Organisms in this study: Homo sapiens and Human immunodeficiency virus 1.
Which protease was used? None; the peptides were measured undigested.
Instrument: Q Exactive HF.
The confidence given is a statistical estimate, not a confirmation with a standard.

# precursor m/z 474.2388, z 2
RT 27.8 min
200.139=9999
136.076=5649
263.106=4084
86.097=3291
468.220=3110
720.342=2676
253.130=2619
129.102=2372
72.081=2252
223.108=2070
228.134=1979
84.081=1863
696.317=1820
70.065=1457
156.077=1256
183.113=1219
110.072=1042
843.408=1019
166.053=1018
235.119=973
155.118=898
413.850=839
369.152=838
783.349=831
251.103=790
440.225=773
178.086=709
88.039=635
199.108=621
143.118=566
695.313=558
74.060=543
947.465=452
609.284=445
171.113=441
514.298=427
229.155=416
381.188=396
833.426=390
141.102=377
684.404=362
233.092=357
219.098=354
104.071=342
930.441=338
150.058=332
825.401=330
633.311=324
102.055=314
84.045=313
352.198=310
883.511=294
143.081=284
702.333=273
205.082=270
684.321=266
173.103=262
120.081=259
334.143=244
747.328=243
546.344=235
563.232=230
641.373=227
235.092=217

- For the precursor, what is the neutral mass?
  946.463 Da, the result of (m/z minus 1.00728) times 2.

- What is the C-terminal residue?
  Histidine (H).

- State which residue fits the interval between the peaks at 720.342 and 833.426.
  A residue mass of 113.084, that of leucine or isoleucine (L/I), matches the observed gap of 113.084.

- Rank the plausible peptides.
  NISSGHVPH
Confidence: almost certain, 99%

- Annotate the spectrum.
  imm P (70.065), imm V (72.081), imm L/I (86.097), imm H (110.072), y1 (156.077), a2 (200.139), b2 (228.134), y2-H2O (235.119), y2 (253.130), y3 (352.198), int(SSGH) (369.152), int(SGHV) (381.188), y6 (633.311), y7-H2O (702.333), y7 (720.342), y8 (833.426), precursor (947.465)

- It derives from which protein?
  Double-stranded RNA-binding protein Staufen homolog 1 (STAU1, O95793, Homo sapiens), residues 475 to 483.